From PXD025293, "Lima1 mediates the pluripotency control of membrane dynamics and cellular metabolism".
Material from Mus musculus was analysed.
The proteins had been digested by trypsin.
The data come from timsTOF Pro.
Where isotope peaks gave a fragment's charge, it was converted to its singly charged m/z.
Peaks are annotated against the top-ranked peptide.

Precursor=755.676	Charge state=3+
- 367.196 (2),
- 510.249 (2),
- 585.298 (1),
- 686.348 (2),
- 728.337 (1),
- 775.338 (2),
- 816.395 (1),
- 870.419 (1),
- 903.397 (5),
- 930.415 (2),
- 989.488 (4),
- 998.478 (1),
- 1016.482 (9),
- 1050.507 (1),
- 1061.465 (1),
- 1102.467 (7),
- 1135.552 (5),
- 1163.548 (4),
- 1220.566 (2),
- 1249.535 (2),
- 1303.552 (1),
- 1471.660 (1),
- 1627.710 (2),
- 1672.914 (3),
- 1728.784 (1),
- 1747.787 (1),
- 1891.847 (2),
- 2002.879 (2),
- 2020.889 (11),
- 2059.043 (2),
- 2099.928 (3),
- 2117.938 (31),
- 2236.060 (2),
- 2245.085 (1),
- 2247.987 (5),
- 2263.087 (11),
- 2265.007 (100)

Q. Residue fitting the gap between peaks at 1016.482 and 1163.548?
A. A gap of 147.066 fits phenylalanine (F), residue mass 147.068.

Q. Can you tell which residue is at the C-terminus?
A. K, that is, lysine.

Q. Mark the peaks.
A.
367.196,y3 +GYK
585.298,y5 +AF
686.348,y6 +T
930.415,y8 +DE
1102.467,y10 +GD
1249.535,y11 +F
1728.784,y15
1891.847,y16 +Y
2020.889,y17 +E
2117.938,y18 +P
775.338,b6
903.397,b7 +Q
1016.482,b8 +L
1163.548,b9 +F
1220.566,b10 +G
2002.879,y17-H2O
2099.928,y18-H2O
998.478,b8-H2O
1135.552,a9
2265.007,p

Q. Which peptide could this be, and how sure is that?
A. FPEYTHQLFGDDETAFGYK (very high)